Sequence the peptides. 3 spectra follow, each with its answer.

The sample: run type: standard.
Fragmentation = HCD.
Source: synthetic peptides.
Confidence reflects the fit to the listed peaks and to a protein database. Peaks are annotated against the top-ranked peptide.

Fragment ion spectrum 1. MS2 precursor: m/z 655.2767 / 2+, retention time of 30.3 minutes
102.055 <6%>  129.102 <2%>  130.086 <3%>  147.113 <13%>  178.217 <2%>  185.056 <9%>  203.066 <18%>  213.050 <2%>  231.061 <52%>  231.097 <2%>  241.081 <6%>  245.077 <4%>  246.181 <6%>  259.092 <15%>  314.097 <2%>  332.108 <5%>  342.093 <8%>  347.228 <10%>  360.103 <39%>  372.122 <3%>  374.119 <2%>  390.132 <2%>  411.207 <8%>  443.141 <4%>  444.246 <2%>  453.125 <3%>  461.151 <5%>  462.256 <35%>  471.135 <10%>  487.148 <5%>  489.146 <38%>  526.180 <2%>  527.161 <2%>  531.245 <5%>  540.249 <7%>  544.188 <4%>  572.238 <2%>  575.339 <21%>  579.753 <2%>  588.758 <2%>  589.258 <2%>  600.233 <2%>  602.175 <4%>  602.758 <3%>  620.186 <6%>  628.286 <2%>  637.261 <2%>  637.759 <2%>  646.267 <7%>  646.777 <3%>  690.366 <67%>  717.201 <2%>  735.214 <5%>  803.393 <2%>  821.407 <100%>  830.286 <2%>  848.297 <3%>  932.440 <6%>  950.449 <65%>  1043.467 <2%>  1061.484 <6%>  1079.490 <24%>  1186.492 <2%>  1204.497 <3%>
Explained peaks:
147.113  y1 +K
246.181  y2 +V
347.228  y3 +T
462.256  y4 +D
575.339  y5 +I
690.366  y6 +D
821.407  y7 +M
411.207  y7^2
950.449  y8 +E
1079.490  y9 +E
540.249  y9^2
231.061  b2 +DD
360.103  b3 +E
489.146  b4 +E
620.186  b5 +M
735.214  b6 +D
848.297  b7 +I
129.102  y1-18
130.086  y1-17
444.246  y4-18
803.393  y7-18
932.440  y8-18
1061.484  y9-18
531.245  y9-18^2
588.758  y10-18^2
213.050  b2-18
342.093  b3-18
471.135  b4-18
602.175  b5-18
717.201  b6-18
830.286  b7-18
203.066  a2
332.108  a3
461.151  a4
646.267  precursor-18^2
231.097  int. EE-28
241.081  int. EE-18
245.077  int. DE
259.092  int. EE
372.122  int. EEM-18
374.119  int. DEE
390.132  int. EEM
102.055  imm(E)
589.258  y10-18^2 iso1
Suggested sequence: DDEEMDIDTVK, very strong, 99%

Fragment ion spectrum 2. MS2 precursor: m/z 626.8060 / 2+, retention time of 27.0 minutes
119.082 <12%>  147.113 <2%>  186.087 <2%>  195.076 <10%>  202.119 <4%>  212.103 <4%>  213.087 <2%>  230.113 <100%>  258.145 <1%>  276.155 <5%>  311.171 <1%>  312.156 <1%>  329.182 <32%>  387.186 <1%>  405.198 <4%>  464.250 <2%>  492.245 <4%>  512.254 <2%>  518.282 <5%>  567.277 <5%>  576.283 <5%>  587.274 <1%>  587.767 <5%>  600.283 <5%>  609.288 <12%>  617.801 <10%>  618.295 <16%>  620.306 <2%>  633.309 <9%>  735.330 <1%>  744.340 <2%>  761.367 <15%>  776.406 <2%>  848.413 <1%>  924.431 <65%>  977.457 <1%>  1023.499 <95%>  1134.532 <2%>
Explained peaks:
147.113  y1 +K
276.155  y2 +E
405.198  y3 +E
518.282  y4 +L
633.309  y5 +D
761.367  y6 +Q
924.431  y7 +Y
1023.499  y8 +V
512.254  y8^2
576.283  y9^2 +Q
230.113  b2 +TQ
329.182  b3 +V
492.245  b4 +Y
620.306  b5 +Q
735.330  b6 +D
848.413  b7 +L
977.457  b8 +E
258.145  y2-18
387.186  y3-18
744.340  y6-17
1134.532  y9-17
567.277  y9-18^2
212.103  b2-18
213.087  b2-17
311.171  b3-18
312.156  b3-17
202.119  a2
464.250  a4
617.801  precursor-18^2
618.295  precursor-17^2
Suggested sequence: TQVYQDLEEK, very strong, 99%

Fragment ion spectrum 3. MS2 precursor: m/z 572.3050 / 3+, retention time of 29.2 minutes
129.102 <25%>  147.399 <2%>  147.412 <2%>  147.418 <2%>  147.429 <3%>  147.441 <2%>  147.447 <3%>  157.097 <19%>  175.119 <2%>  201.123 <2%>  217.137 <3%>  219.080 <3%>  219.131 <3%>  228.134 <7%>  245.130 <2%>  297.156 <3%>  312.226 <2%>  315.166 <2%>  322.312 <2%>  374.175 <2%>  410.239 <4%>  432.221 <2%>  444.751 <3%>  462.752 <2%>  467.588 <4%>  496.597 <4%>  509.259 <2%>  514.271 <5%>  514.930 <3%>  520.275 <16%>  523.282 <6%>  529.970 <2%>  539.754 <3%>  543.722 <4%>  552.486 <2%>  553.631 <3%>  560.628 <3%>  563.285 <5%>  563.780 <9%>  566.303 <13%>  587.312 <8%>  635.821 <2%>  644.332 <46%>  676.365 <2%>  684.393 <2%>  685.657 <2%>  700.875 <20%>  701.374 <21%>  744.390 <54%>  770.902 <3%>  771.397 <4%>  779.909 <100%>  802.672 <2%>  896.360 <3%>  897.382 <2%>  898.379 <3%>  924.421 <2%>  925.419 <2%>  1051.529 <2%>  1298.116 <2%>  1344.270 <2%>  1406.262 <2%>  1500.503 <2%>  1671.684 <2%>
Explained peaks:
175.119  y1 +R
523.282  y9^2
587.312  y10^2 +Q
644.332  y11^2 +N
700.875  y12^2 +L
744.390  y13^2 +S
496.597  y13^3
779.909  y14^2 +A
520.275  y14^3
157.097  b2 +GV
228.134  b3 +A
315.166  b4 +S
770.902  b15^2
635.821  y11-17^2
771.397  y14-17^2
297.156  b4-18
410.239  b5-18
129.102  a2
566.303  precursor-18^3
201.123  int. SL
701.374  y12^2 iso1
Suggested sequence: GVASLNQSALSRPMQR, strong, 90%